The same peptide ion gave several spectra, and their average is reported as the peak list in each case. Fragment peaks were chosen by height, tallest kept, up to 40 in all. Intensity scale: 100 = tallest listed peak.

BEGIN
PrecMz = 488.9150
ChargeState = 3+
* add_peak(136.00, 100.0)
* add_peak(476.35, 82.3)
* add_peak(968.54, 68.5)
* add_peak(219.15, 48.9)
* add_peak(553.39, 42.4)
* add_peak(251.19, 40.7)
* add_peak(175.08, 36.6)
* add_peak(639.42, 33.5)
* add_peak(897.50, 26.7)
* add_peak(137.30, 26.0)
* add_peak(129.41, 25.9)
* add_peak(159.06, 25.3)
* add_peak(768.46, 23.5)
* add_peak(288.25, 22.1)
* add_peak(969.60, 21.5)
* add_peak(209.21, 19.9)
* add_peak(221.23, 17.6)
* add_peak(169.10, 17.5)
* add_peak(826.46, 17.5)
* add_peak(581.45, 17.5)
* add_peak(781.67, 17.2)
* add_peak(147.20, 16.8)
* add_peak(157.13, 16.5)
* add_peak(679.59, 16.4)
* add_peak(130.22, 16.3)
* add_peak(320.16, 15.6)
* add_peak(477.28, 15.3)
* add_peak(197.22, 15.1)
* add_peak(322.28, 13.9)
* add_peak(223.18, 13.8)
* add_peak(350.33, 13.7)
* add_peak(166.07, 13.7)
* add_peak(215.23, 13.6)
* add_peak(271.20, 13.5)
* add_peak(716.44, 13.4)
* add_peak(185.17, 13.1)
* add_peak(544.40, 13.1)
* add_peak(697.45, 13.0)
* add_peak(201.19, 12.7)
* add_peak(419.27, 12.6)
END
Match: FVLHAEEYGMLR (0.99)
Modified residues: none
Monoisotopic mass: 1463.7231 Da
Intensity explained: 59%
Bonds covered: 9 of 11
Stretches of unproven order: F1-L3
Fragment ions:
  136.00 imm Y
  157.13 y(1)-H2O+
  175.08 y(1)+
  219.15 a(2)+
  288.25 y(2)+
  419.27 y(3)+
  476.35 y(4)+
  477.28 y(4)+ 13C
  544.40 y(9)-H2O++
  553.39 y(9)++
  639.42 y(5)+
  697.45 b(6)+
  768.46 y(6)+
  826.46 b(7)+
  897.50 y(7)+
  968.54 y(8)+
  969.60 y(8)+ 13C

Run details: Taxon: Zea mays. Precursor fragmentation: HCD. Low-resolution MS/MS; allow 0.5 m/z on fragment masses.